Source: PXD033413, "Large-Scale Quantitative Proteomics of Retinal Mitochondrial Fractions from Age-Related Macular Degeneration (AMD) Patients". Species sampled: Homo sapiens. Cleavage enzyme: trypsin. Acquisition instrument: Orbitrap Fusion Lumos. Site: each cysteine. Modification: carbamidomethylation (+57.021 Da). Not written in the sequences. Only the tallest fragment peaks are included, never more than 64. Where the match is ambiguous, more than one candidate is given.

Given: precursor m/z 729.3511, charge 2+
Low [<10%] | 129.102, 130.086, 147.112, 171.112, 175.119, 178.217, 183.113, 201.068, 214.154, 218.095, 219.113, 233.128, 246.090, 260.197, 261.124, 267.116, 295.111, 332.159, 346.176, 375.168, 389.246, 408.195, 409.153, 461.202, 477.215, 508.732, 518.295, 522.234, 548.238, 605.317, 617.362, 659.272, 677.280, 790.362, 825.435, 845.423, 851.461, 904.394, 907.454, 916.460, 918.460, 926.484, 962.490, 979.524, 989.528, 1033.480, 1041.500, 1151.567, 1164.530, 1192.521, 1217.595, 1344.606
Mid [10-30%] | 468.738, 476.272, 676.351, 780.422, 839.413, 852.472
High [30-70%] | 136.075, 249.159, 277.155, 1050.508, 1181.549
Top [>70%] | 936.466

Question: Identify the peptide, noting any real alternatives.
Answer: LYMNPYAESELK [firm]

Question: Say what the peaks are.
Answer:
- y1-H2O, 129.102
- y1-NH3, 130.086
- immonium Y, 136.075
- y1, 147.112
- internal-MN-CO, 218.095
- internal-PY-CO, 233.128
- internal-MN, 246.090
- a2, 249.159
- y2, 260.197
- internal-PY, 261.124
- internal-YM-CO, 267.116
- b2, 277.155
- internal-YM, 295.111
- internal-PYA, 332.159
- internal-NPY, 375.168
- b3, 408.195
- internal-YMN, 409.153
- internal-PYAE, 461.202
- y8²⁺, 468.738
- y4, 476.272
- b4, 522.234
- internal-PYAES, 548.238
- y5, 605.317
- y6, 676.351
- internal-PYAESE, 677.280
- y7, 839.413
- y8-H2O, 918.460
- y8, 936.466
- y9-NH3, 1033.480
- y9, 1050.508
- y10-NH3, 1164.530
- y10, 1181.549
- y11, 1344.606
Probable second peptide in the scan: TPLDQHTLQGDQAYVETIR (3+, m/z 729.03): y1 175.119, y4 518.295, y5 617.362, y6 780.422, y7 851.461, y8 979.524, y10 1151.567